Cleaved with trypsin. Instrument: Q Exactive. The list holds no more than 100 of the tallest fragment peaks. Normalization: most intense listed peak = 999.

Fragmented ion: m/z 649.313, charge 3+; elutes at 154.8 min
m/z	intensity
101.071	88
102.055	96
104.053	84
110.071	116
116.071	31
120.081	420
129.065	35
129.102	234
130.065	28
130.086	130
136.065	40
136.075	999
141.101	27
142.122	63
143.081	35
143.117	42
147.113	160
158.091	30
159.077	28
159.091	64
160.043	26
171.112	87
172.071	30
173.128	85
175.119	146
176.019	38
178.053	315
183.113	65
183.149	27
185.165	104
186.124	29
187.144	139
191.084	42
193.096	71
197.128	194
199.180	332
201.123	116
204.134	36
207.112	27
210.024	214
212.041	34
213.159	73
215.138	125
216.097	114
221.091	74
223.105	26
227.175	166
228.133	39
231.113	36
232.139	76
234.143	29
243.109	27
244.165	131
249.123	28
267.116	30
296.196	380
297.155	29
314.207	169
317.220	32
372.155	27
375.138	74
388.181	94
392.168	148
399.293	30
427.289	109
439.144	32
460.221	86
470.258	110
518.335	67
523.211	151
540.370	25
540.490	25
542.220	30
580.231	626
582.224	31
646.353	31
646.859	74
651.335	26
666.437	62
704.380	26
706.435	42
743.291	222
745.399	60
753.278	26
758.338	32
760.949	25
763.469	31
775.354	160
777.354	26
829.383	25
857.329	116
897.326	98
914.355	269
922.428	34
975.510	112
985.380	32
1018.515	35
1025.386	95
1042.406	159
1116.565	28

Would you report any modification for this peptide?
Yes, the following: carbamidomethylation on C17.

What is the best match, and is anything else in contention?
  ITVIIGGSYGAGNYGMC(+57.02)GR, probability 99%

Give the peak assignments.
y1 175.119 | y2 232.139 | y3 392.168 | y4 523.211 | y5 580.231 | y6 743.291 | y6++ 372.155 | y7 857.329 | y8 914.355 | y9 985.380 | y10 1042.406 | b2 215.138 | b3 314.207 | b4 427.289 | b5 540.370 | y1-NH3 158.091 | y3-NH3 375.138 | y8-NH3 897.326 | y10-NH3 1025.386 | b2-H2O 197.128 | b3-H2O 296.196 | a2 187.144 | a4 399.293 | GA-CO internal 101.071 | GA internal 129.065 | IG-CO internal 143.117 | IG internal 171.112 | GN internal 172.071 | TV-CO internal 173.128 | TV-H2O internal 183.113 | VI-CO internal 185.165 | YG-CO internal 193.096 | II-CO internal 199.180 | TV internal 201.123 | VI internal 213.159 | YG internal 221.091 | II internal 227.175 | IGG internal 228.133 | AGN internal 243.109 | imm. M 104.053 | imm. Y 136.075

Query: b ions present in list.
b2, b3, b4 and b5.